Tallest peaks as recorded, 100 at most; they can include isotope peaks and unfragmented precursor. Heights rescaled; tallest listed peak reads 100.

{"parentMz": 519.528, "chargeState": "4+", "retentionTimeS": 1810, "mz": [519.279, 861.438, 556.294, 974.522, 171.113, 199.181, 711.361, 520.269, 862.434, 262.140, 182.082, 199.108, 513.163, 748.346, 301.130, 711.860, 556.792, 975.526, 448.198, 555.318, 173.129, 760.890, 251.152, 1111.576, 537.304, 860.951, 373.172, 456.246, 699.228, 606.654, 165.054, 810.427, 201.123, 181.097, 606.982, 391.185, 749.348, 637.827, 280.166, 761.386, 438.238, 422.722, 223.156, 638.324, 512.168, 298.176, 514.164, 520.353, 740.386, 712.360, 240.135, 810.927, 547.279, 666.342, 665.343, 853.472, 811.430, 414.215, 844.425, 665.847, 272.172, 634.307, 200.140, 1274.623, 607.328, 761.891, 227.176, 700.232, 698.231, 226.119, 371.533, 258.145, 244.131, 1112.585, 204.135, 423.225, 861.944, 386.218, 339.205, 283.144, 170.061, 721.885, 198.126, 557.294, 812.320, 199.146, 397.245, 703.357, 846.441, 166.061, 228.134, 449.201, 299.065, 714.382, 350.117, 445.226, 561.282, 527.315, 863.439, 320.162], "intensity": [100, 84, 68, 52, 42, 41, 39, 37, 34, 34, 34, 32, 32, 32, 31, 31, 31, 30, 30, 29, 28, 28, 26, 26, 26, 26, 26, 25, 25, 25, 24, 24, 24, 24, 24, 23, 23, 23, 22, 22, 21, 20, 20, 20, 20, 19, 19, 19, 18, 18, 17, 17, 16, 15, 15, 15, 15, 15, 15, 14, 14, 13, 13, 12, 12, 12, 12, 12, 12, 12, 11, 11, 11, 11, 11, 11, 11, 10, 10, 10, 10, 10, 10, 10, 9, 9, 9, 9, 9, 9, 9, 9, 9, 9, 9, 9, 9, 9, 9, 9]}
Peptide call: (ac)-SKPTVVFYHIINDKEDK
Estimated confidence: high
Could also be: SK(ac)PTVVFYHIINDKEDK, very low
The peaks do not settle the modification site.
Calculated mass: 2074.0735 Da
Explained intensity: 67%
Bond coverage: 13 of 16
Order taken from the database: S1-K2, D13-K14, D16-K17
Assignments for the leading candidate: int PT-CO at 171.113, int TV-CO at 173.129, int PT-H2O at 181.097, int PT at 199.108, int VV at 199.146, int II-CO at 199.181, int IN-CO at 200.140, int TV at 201.123, int HI-CO at 223.156, int II at 227.176, int IN at 228.134, b2-H2O at 240.135, y2-H2O at 244.131, int HI at 251.152, b2 at 258.145, y2 at 262.140, int PTV-H2O at 280.166, int PTV at 298.176, int YH at 301.130, y3-H2O at 373.172, y3 at 391.185, int PTVV at 397.245, int YHI at 414.215, b4-H2O at 438.238, int FYH at 448.198, int FYH 13C at 449.201, b4 at 456.246, b5-H2O at 537.304, y9-H2O(2+) at 547.279, b5 at 555.318, y9(2+) at 556.294, y9(2+) 13C at 556.792, y9(2+) 13C2 at 557.294, int FYHI at 561.282, y15(3+) at 606.654, y5 at 634.307, y10(2+) at 637.827, y10(2+) 13C at 638.324, y11(2+) at 711.361, y11(2+) 13C at 711.860, y11(2+) 13C2 at 712.360, y6 at 748.346, y6 13C at 749.348, y12(2+) at 760.890, y12(2+) 13C at 761.386, y12(2+) 13C2 at 761.891, y13(2+) at 810.427, y13(2+) 13C at 810.927, y13(2+) 13C2 at 811.430, y14(2+) at 860.951, y7 at 861.438, y7 13C at 862.434, y7 13C2 at 863.439, y8 at 974.522, y8 13C at 975.526, y9 at 1111.576, y9 13C at 1112.585, y10 at 1274.623

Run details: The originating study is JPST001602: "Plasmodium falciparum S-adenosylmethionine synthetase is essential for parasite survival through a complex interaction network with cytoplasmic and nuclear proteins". Experimental condition: organism: Plasmodium falciparum; strain: NF54; extract: streptavidin pull-down of biotinylated proteins; method: nanoLC-MS/MS Orbitrap Exploris 480 DDA positive mode. Peptides were produced with trypsin as the protease. Fragmentation method: HCD.